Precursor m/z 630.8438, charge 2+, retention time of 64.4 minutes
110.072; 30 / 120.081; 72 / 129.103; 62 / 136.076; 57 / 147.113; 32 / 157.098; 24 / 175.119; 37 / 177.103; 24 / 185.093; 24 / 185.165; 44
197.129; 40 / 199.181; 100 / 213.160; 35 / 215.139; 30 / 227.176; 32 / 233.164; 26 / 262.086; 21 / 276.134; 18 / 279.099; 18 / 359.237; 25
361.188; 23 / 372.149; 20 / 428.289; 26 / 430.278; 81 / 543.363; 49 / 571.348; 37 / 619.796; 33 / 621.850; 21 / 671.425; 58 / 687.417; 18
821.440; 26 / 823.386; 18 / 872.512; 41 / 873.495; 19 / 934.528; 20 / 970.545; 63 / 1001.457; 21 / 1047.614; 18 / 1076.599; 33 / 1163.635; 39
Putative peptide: PSGFSTLPDLVK
Estimated confidence: probable, 85%
Next best: something else (unlikely, 15%)
Error: -2.5 ppm | Explained intensity: 26% | Bonds covered: 5 of 11 | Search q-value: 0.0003 | From protein: Lysosomal alpha-glucosidase isoform X1 (gaa2, A0A8M3AXU8) | Residues: 450-461 | Organism: Danio rerio | Measured neutral mass: 1259.673 Da
Annotation:
m/z 147.113: y1
m/z 571.348: y5
m/z 872.512: y8
m/z 1076.599: y10
m/z 1163.635: y11
m/z 185.093: b2
m/z 129.103: y1-H2O
m/z 157.098: a2
m/z 120.081: imm. F

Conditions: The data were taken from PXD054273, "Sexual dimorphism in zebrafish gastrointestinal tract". The analysed material came from Danio rerio. Experimental condition: material: gastrointestinal tract. Proteins were cut into peptides with trypsin. Acquisition: HCD on Q Exactive HF.